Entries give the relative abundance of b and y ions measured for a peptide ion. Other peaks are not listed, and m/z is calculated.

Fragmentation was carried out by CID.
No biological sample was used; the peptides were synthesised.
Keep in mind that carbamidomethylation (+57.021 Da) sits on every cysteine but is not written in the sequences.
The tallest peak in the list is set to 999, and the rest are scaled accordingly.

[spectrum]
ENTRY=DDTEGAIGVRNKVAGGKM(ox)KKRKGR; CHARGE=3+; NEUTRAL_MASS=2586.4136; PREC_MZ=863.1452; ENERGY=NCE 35
# mass/charge | Relative | Ion
360.235 | 139 | y(3)+
386.767 | 77 | y(6)++
460.285 | 92 | y(7)++
507.746 | 17 | b(10)++
516.336 | 141 | y(4)+
552.843 | 138 | y(9)++
581.354 | 33 | y(10)++
589.210 | 140 | b(6)+
616.872 | 128 | y(11)++
644.431 | 67 | y(5)+
678.349 | 140 | b(13)++
702.294 | 76 | b(7)+
713.868 | 197 | b(14)++
730.454 | 42 | y(13)++
742.379 | 18 | b(15)++
759.316 | 999 | b(8)+
770.889 | 34 | b(16)++
772.526 | 234 | y(6)+
787.475 | 439 | y(14)++
834.937 | 376 | b(17)++
865.526 | 7 | y(15)++
908.455 | 102 | b(18)++
915.060 | 39 | y(16)++
919.562 | 77 | y(7)+
943.571 | 39 | y(17)++
972.502 | 74 | b(19)++
1000.113 | 40 | y(18)++
1014.485 | 239 | b(10)+
1035.631 | 32 | y(19)++
1036.549 | 267 | b(20)++
1047.657 | 30 | y(8)+
1064.142 | 18 | y(20)++
1128.528 | 115 | b(11)+
1128.663 | 115 | y(21)++
1161.700 | 26 | y(10)+
1178.648 | 83 | b(22)++
1179.187 | 83 | y(22)++
1207.158 | 644 | b(23)++
1232.737 | 30 | y(11)+
1256.623 | 141 | b(12)+
1331.805 | 13 | y(12)+
1355.691 | 43 | b(13)+
1426.729 | 25 | b(14)+
1483.750 | 8 | b(15)+
1540.771 | 59 | b(16)+
1668.866 | 29 | b(17)+

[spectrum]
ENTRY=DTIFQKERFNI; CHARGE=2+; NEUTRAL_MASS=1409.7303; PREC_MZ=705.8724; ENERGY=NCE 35
# mass/charge | Relative | Ion
217.082 | 41 | b(2)+
246.145 | 23 | y(2)+
330.166 | 142 | b(3)+
367.198 | 1 | b(6)++
393.213 | 37 | y(3)+
403.730 | 12 | y(6)++
467.759 | 54 | y(7)++
477.234 | 122 | b(4)+
509.769 | 194 | b(8)++
541.293 | 658 | y(8)++
549.314 | 395 | y(4)+
583.304 | 238 | b(9)++
597.835 | 358 | y(9)++
605.293 | 89 | b(5)+
640.325 | 999 | b(10)++
648.359 | 970 | y(10)++
678.357 | 614 | y(5)+
733.388 | 21 | b(6)+
806.452 | 689 | y(6)+
862.430 | 161 | b(7)+
934.510 | 570 | y(7)+
1018.532 | 164 | b(8)+
1081.579 | 460 | y(8)+
1165.600 | 74 | b(9)+
1194.663 | 32 | y(9)+
1279.643 | 7 | b(10)+
1295.711 | 1 | y(10)+

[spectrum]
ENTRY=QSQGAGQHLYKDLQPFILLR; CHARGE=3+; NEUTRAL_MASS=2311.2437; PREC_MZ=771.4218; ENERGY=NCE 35
# mass/charge | Relative | Ion
288.203 | 16 | y(2)+
331.223 | 23 | y(5)++
344.156 | 24 | b(3)+
379.750 | 59 | y(6)++
401.178 | 45 | b(4)+
401.287 | 45 | y(3)+
454.223 | 38 | b(9)++
472.215 | 39 | b(5)+
500.321 | 49 | y(8)++
514.371 | 72 | y(4)+
657.295 | 160 | b(7)+
657.315 | 160 | b(12)++
661.440 | 82 | y(5)+
703.414 | 79 | y(11)++
713.857 | 86 | b(13)++
758.492 | 667 | y(6)+
759.956 | 999 | y(12)++
794.354 | 19 | b(8)+
826.413 | 31 | b(15)++
886.551 | 144 | y(7)+
892.515 | 19 | y(14)++
899.947 | 107 | b(16)++
907.438 | 737 | b(9)+
921.025 | 189 | y(15)++
956.489 | 44 | b(17)++
956.544 | 44 | y(16)++
985.055 | 178 | y(17)++
999.635 | 52 | y(8)+
1049.084 | 209 | y(18)++
1069.573 | 41 | b(19)++
1070.501 | 115 | b(10)+
1092.600 | 47 | y(19)++
1114.662 | 104 | y(9)+
1198.596 | 10 | b(11)+
1242.757 | 33 | y(10)+
1313.623 | 15 | b(12)+
1405.820 | 11 | y(11)+
1426.707 | 11 | b(13)+
1554.766 | 2 | b(14)+

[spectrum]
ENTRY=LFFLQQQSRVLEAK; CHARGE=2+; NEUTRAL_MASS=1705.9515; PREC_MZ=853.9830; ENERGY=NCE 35
# mass/charge | Relative | Ion
261.160 | 113 | b(2)+
347.193 | 106 | y(3)+
408.228 | 252 | b(3)+
460.277 | 162 | y(4)+
465.772 | 2 | y(8)++
521.312 | 92 | b(4)+
529.801 | 3 | y(9)++
559.345 | 144 | y(5)+
574.814 | 185 | b(9)++
593.831 | 55 | y(10)++
624.348 | 159 | b(10)++
649.371 | 108 | b(5)+
650.373 | 258 | y(11)++
680.890 | 92 | b(11)++
715.446 | 223 | y(6)+
723.907 | 570 | y(12)++
745.412 | 88 | b(12)++
777.429 | 80 | b(6)+
780.930 | 57 | b(13)++
797.441 | 75 | y(13)++
802.478 | 340 | y(7)+
905.488 | 63 | b(7)+
930.537 | 260 | y(8)+
992.520 | 40 | b(8)+
1058.595 | 340 | y(9)+
1148.621 | 243 | b(9)+
1186.654 | 282 | y(10)+
1247.690 | 457 | b(10)+
1299.738 | 117 | y(11)+
1360.774 | 516 | b(11)+
1446.806 | 76 | y(12)+
1489.816 | 999 | b(12)+
1560.853 | 295 | b(13)+
1593.875 | 2 | y(13)+

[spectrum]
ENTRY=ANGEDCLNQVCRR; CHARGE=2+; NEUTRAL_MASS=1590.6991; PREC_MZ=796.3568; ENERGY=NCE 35
# mass/charge | Relative | Ion
243.109 | 11 | b(3)+
331.220 | 8 | y(2)+
372.151 | 11 | b(4)+
416.714 | 5 | y(6)++
473.256 | 16 | y(7)++
487.178 | 12 | b(5)+
491.251 | 8 | y(3)+
553.271 | 999 | y(8)++
590.319 | 10 | y(4)+
610.785 | 188 | y(9)++
647.209 | 6 | b(6)+
675.306 | 28 | y(10)++
703.817 | 49 | y(11)++
709.301 | 8 | b(12)++
718.378 | 12 | y(5)+
760.293 | 58 | b(7)+
832.421 | 11 | y(6)+
874.336 | 5 | b(8)+
945.505 | 5 | y(7)+
1002.395 | 10 | b(9)+
1101.463 | 7 | b(10)+
1105.535 | 1 | y(8)+
1220.562 | 1 | y(9)+
1261.494 | 3 | b(11)+
1349.605 | 1 | y(10)+
1406.626 | 1 | y(11)+
1417.595 | 43 | b(12)+

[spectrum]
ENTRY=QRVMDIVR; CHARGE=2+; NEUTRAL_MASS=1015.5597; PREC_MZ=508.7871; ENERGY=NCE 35
# mass/charge | Relative | Ion
175.119 | 256 | y(1)+
258.142 | 17 | b(4)++
274.187 | 38 | y(2)+
285.167 | 26 | b(2)+
317.173 | 9 | y(5)++
372.197 | 80 | b(6)++
384.235 | 12 | b(3)+
387.271 | 999 | y(3)+
444.758 | 38 | y(7)++
502.298 | 100 | y(4)+
515.276 | 17 | b(4)+
630.303 | 923 | b(5)+
633.339 | 62 | y(5)+
732.407 | 159 | y(6)+
743.387 | 120 | b(6)+
842.455 | 250 | b(7)+
888.508 | 8 | y(7)+

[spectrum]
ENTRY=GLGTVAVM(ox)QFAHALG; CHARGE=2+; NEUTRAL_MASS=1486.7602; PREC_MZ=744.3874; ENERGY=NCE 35
# mass/charge | Relative | Ion
228.134 | 1 | b(3)+
260.160 | 2 | y(3)+
329.182 | 12 | b(4)+
372.195 | 2 | y(7)++
397.219 | 23 | y(4)+
428.250 | 25 | b(5)+
468.257 | 26 | y(5)+
495.247 | 3 | y(9)++
499.287 | 14 | b(6)+
580.300 | 43 | y(11)++
598.356 | 29 | b(7)+
614.811 | 216 | b(12)++
615.325 | 216 | y(6)+
650.329 | 687 | b(13)++
659.335 | 14 | y(13)++
706.871 | 999 | b(14)++
715.877 | 41 | y(14)++
873.450 | 27 | b(9)+
890.419 | 79 | y(8)+
989.487 | 59 | y(9)+
1020.518 | 20 | b(10)+
1060.524 | 144 | y(10)+
1091.555 | 27 | b(11)+
1159.593 | 28 | y(11)+
1228.614 | 8 | b(12)+
1260.641 | 1 | y(12)+
1299.651 | 30 | b(13)+
1317.662 | 2 | y(13)+
1430.746 | 1 | y(14)+